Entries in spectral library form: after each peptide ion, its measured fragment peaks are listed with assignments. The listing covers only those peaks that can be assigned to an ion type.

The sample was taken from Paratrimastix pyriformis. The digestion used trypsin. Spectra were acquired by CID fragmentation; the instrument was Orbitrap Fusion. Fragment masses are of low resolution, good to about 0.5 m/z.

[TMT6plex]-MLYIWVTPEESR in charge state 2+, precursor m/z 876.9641
<pre>
mass=262.2; abundance=10; ann=y2
mass=333.3; abundance=9; ann=a1
mass=361.2; abundance=27; ann=b1
mass=391.1; abundance=11; ann=y3
mass=446.5; abundance=7; ann=a2
mass=474.3; abundance=44; ann=b2
mass=609.4; abundance=11; ann=a3
mass=617.2; abundance=30; ann=y5
mass=637.3; abundance=81; ann=b3
mass=638.4; abundance=4; ann=b3 13C
mass=701.2; abundance=5; ann=y6-NH3
mass=718.2; abundance=35; ann=y6
mass=722.4; abundance=13; ann=a4
mass=750.4; abundance=67; ann=b4
mass=751.5; abundance=6; ann=b4 13C
mass=817.4; abundance=33; ann=y7
mass=868.0; abundance=23; ann=parent-H2O++
mass=908.6; abundance=8; ann=a5
mass=936.6; abundance=43; ann=b5
mass=1003.5; abundance=100; ann=y8
mass=1004.4; abundance=14; ann=y8 13C
mass=1035.6; abundance=54; ann=b6
mass=1116.8; abundance=59; ann=y9
mass=1118.6; abundance=7; ann=b7-H2O
mass=1136.7; abundance=46; ann=b7
mass=1279.8; abundance=55; ann=y10
mass=1280.7; abundance=10; ann=y10 13C
mass=1363.0; abundance=10; ann=b9
mass=1392.8; abundance=37; ann=y11
mass=1492.0; abundance=23; ann=b10
</pre>
Probability correct: 99%

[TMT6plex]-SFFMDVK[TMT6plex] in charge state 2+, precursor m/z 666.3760
<pre>
mass=289.3; abundance=3; ann=a1
mass=317.3; abundance=9; ann=b1
mass=376.3; abundance=15; ann=y1
mass=436.4; abundance=5; ann=a2
mass=464.3; abundance=11; ann=b2
mass=475.4; abundance=90; ann=y2
mass=476.4; abundance=6; ann=y2 13C
mass=583.3; abundance=5; ann=a3
mass=590.3; abundance=13; ann=y3
mass=611.5; abundance=17; ann=b3
mass=657.4; abundance=19; ann=parent-H2O++
mass=721.5; abundance=14; ann=y4
mass=742.4; abundance=9; ann=b4
mass=743.5; abundance=1; ann=b4 13C
mass=857.5; abundance=100; ann=b5
mass=868.5; abundance=16; ann=y5
mass=956.6; abundance=11; ann=b6
mass=1015.7; abundance=13; ann=y6
</pre>
Probability correct: 99%

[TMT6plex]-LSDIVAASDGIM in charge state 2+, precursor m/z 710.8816
<pre>
mass=435.2; abundance=8; ann=y4
mass=522.1; abundance=54; ann=y5
mass=593.3; abundance=16; ann=y6
mass=664.3; abundance=28; ann=y7
mass=701.8; abundance=25; ann=parent-H2O++
mass=757.5; abundance=46; ann=b5
mass=828.5; abundance=34; ann=b6
mass=899.6; abundance=100; ann=b7
mass=986.7; abundance=17; ann=b8
mass=1101.7; abundance=11; ann=b9
mass=1158.7; abundance=57; ann=b10
</pre>
Probability correct: 99%

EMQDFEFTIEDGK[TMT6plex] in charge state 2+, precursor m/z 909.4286
<pre>
mass=371.1; abundance=6; ann=b3-H2O
mass=376.2; abundance=7; ann=y1
mass=433.3; abundance=26; ann=y2
mass=434.3; abundance=11; ann=y2 13C
mass=486.2; abundance=19; ann=b4-H2O
mass=548.2; abundance=29; ann=y3
mass=549.2; abundance=10; ann=y3 13C
mass=633.1; abundance=16; ann=b5-H2O
mass=651.2; abundance=10; ann=b5
mass=677.3; abundance=100; ann=y4
mass=678.4; abundance=43; ann=y4 13C
mass=762.2; abundance=14; ann=b6-H2O
mass=790.4; abundance=36; ann=y5
mass=791.6; abundance=20; ann=y5 13C
mass=891.6; abundance=67; ann=y6
mass=892.5; abundance=48; ann=y6 13C
mass=900.6; abundance=7; ann=parent-H2O++
mass=927.3; abundance=7; ann=b7
mass=1010.4; abundance=11; ann=b8-H2O
mass=1020.5; abundance=5; ann=y7-H2O
mass=1028.3; abundance=7; ann=b8
mass=1038.6; abundance=39; ann=y7
mass=1123.5; abundance=13; ann=b9-H2O
mass=1124.4; abundance=26; ann=b9-NH3
mass=1125.6; abundance=4; ann=b9-NH3 13C
mass=1141.6; abundance=7; ann=b9
mass=1150.5; abundance=5; ann=y8-NH3
mass=1167.7; abundance=22; ann=y8
mass=1270.6; abundance=5; ann=b10
mass=1314.7; abundance=5; ann=y9
mass=1385.6; abundance=5; ann=b11
</pre>
Probability correct: 99%